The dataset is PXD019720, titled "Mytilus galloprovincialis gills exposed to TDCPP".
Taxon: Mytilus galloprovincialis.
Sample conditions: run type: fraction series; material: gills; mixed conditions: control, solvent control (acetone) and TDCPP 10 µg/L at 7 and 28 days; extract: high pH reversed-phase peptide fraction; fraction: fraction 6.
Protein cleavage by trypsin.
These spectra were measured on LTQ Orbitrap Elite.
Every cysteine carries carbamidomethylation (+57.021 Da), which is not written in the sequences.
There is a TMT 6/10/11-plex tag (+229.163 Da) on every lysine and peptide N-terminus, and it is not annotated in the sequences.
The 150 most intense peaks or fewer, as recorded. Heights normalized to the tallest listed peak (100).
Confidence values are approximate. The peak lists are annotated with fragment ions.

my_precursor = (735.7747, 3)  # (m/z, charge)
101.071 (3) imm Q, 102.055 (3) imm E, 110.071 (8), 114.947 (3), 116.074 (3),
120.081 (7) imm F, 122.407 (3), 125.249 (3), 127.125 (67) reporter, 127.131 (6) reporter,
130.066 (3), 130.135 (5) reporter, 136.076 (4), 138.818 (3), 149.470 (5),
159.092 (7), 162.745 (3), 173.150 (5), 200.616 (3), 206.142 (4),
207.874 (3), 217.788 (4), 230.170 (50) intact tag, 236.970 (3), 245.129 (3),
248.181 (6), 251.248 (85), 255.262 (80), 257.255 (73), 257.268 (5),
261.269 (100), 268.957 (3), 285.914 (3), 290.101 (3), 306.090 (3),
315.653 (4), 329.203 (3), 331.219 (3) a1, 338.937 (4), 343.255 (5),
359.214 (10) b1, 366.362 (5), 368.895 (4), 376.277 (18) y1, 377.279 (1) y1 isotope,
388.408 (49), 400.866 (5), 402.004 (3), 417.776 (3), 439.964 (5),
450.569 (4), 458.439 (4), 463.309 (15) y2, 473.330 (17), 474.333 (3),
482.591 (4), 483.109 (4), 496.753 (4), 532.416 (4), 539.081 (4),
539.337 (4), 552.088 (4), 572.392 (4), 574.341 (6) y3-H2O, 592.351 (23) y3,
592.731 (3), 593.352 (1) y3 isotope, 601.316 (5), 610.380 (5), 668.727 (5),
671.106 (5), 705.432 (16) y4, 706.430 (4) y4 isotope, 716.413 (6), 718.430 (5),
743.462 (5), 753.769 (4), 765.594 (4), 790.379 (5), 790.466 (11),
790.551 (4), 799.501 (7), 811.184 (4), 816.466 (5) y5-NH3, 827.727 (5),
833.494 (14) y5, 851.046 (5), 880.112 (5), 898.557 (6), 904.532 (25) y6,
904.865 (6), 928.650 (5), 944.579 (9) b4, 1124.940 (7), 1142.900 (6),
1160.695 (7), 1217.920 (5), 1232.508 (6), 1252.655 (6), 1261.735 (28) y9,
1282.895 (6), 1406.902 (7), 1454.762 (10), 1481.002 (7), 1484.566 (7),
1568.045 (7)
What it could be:
1) EIKDPFIAQLESK (prob. 0.99)
PTMs: only the fixed ones; Cleavages seen: 8 of 12; Protein match: Thioredoxin domain-containing protein 3 (MGAL_10B021546, A0A8B6BDL3); Order not fixed by the main ion series: I2-D4, P5-I7